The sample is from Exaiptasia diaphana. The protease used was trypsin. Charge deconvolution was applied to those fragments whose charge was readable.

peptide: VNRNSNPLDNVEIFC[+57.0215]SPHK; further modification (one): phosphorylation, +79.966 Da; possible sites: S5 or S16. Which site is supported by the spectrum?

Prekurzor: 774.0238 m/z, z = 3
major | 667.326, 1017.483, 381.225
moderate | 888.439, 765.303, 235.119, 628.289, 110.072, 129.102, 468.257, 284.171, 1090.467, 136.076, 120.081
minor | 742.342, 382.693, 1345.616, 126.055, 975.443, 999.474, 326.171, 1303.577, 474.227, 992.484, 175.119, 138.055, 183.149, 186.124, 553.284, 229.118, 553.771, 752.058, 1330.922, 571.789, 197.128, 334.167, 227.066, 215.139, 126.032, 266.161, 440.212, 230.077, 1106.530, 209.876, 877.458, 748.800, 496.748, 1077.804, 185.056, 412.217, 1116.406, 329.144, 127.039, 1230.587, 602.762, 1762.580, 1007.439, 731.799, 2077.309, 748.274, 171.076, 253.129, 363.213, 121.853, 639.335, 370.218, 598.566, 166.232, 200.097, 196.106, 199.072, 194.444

When tested against b6 at 765.303, y7 at 888.439 and y8 at 1017.483, the placement at S5 holds and the placement at S16 does not. The modification is assigned to S5: VNRNS[+79.9663]NPLDNVEIFC[+57.0215]SPHK.

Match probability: 99%
Interpreted peaks:
y2 284.17
y3 381.23
y4 468.26
y5 628.29
y7 888.44
y8 1017.48
y10 1230.59
y11 1345.62
b3 370.22
b6 765.30
b8 975.44
b9 1090.47
b10^2+ 602.76
b11 1303.58
y1-18 129.10
y2-18 266.16
y3-18 363.21
y8-18 999.47
b2-18 196.11
b5-98 553.28
b6-98 667.33
b6-17 748.27
b6-98^2+ 334.17
b7-98^2+ 382.69
b8-98 877.46
b9-98 992.48
b9-98^2+ 496.75
b10-98 1106.53
b10-98^2+ 553.77
a2 186.12
int LD 229.12
int DN 230.08
int PH 235.12
int PLD 326.17
int DNV 329.14
int NPLD 440.21
H immonium 110.07
F immonium 120.08